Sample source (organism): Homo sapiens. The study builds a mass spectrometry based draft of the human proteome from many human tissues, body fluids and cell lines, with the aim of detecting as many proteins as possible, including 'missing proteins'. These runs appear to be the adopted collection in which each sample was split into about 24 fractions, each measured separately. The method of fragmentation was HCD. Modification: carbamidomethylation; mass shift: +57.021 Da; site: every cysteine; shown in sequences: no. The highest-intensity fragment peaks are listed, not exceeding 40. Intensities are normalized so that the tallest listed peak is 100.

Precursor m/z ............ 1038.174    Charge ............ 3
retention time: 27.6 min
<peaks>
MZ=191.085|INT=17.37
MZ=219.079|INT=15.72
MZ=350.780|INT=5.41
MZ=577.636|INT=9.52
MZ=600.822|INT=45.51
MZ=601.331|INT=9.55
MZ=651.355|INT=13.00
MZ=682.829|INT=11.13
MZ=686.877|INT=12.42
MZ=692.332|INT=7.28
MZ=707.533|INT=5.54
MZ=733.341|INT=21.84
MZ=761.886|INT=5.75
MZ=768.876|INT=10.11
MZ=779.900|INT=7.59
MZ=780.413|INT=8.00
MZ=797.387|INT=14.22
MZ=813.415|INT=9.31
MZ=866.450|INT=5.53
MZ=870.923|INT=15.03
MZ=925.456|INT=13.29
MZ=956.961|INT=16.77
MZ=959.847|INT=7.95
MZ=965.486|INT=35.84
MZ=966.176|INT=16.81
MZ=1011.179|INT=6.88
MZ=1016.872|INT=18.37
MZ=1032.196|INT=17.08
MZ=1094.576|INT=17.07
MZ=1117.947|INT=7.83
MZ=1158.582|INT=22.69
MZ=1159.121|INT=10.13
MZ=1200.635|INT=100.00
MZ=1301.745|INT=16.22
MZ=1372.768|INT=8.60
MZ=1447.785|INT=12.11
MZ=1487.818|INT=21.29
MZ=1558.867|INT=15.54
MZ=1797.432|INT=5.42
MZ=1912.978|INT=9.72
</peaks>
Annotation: 191.085 a2 | 219.079 b2 | 600.822 y13++ | 651.355 y14++ | 682.829 b15-H2O++ | 733.341 b16-H2O++ | 779.900 y17++ | 965.486 y32+++ | 1158.582 y26++ | 1200.635 y13
Rank 1: M(+15.99)APGSSHLGAPASTTTAADATPSGSLARAGEAGK 60%
Precursor neutral mass: 3111.500 Da